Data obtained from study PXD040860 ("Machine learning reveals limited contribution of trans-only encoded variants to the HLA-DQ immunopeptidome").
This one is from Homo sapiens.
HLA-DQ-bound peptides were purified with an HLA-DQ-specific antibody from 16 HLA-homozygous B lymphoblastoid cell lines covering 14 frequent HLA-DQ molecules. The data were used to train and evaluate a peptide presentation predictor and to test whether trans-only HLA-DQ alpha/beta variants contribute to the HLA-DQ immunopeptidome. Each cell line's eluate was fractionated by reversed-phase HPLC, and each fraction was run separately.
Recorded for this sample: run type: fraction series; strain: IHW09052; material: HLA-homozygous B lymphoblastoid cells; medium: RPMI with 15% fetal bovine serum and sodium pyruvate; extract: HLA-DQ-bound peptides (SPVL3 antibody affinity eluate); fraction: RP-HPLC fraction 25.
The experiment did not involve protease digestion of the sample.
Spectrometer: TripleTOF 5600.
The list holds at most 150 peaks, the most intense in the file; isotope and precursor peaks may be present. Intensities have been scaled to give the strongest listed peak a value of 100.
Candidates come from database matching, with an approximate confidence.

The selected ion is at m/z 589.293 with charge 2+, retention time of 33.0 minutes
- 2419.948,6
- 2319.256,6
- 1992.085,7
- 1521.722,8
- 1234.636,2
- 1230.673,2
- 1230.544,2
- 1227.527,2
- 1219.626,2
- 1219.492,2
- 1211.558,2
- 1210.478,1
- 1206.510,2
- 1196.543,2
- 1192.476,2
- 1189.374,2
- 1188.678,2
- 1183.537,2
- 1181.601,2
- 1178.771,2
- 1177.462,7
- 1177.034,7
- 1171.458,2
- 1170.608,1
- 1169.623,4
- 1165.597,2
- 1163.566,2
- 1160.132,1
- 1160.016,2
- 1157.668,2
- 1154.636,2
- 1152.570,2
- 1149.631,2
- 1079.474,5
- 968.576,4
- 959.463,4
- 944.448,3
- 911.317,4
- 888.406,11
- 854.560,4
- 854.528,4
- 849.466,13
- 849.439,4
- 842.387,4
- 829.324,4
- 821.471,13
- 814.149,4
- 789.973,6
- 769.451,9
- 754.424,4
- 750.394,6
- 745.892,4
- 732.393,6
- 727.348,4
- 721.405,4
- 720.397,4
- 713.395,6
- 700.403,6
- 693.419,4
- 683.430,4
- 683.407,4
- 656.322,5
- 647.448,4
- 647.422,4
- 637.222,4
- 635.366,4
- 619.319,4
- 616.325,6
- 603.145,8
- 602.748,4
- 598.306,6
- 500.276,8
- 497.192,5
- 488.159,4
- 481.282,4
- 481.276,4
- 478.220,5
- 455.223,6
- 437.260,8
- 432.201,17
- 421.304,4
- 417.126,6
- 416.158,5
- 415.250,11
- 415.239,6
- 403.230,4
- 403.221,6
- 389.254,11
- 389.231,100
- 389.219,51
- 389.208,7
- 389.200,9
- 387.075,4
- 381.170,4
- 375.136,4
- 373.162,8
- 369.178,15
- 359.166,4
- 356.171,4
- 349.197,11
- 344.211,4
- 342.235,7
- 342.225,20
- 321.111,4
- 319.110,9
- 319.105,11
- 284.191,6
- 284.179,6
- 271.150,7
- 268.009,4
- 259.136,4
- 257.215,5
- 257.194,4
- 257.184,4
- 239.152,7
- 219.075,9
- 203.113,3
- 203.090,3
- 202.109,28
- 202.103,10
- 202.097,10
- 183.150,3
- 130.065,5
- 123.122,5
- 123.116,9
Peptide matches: no reliable match
Observed mass: 1176.571 Da